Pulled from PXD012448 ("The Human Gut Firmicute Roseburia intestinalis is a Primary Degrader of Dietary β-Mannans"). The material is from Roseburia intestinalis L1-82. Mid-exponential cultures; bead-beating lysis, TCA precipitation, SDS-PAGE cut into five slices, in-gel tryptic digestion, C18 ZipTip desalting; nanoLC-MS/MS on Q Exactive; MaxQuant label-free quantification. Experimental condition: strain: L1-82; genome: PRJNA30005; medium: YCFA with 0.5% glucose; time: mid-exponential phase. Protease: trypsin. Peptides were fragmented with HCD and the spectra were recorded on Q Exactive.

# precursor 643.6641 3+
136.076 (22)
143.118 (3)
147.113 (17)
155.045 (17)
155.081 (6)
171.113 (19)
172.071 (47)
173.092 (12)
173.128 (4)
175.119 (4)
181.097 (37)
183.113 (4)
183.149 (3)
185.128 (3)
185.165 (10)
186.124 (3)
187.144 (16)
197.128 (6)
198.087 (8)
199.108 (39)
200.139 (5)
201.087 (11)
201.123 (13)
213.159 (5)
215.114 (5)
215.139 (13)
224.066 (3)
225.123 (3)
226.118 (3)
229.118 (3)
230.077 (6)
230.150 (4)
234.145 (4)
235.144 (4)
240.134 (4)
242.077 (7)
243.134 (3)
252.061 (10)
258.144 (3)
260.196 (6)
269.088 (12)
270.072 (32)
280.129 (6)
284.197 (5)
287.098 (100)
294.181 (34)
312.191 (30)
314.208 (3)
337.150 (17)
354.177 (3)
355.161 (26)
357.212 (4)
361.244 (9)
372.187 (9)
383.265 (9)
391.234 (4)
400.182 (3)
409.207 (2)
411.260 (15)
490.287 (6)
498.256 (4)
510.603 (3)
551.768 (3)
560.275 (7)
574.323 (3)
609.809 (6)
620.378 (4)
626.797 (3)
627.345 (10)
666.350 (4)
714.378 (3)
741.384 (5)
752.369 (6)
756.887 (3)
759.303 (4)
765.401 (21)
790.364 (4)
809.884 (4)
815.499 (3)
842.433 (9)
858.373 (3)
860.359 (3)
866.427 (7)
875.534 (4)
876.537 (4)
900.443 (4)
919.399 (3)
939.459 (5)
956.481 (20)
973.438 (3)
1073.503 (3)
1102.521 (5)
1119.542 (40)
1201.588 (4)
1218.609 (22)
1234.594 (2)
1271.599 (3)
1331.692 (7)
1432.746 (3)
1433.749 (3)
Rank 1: GNDLPTIVYNTNHETLK [0.99]
Modified residues: none
Molecular formula: C84H133N23O29
Monoisotopic mass: 1927.9640 Da
Precursor mass error: +3.4 ppm
Explained intensity: 72%
Backbone bonds with an ion: 15 of 16
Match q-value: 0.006
Source protein: Glyceraldehyde-3-phosphate dehydrogenase (gap, C7GDN3)
Position in protein: 126-142
Protein's organism: Roseburia intestinalis
Measured neutral mass: 1927.970 Da
Specificity: one end was not made by the enzyme
Stretches of unproven order: G1-N2
Peak assignments: immonium Y at 136.076, y1+ at 147.113, b2-NH3+ at 155.045, int PT-CO at 171.113, b2+ at 172.071, int PT-H2O at 181.097, int IV-CO at 185.165, int TI-CO at 187.144, int TI-H2O at 197.128, int PT at 199.108, int DL-CO at 201.123, int IV at 213.159, int TI at 215.139, int DL at 229.118, int ND at 230.077, y2+ at 260.196, b3-H2O+ at 269.088, b3-NH3+ at 270.072, b3+ at 287.098, int LPT-H2O at 294.181, int LPT at 312.191, int TIV at 314.208, y3+ at 361.244, a4+ at 372.187, b4+ at 400.182, int PTIV at 411.260, y4+ at 490.287, y9++ at 560.275, int PTIVY at 574.323, y10++ at 609.809, y5+ at 627.345, y11++ at 666.350, y6+ at 741.384, y13-NH3++ at 756.887, y13++ at 765.401, y7+ at 842.433, y8-NH3+ at 939.459, y8+ at 956.481, y9-NH3+ at 1102.521, y9+ at 1119.542, y10-NH3+ at 1201.588, y10+ at 1218.609, y11+ at 1331.692, y12+ at 1432.746, y12+ isotope at 1433.749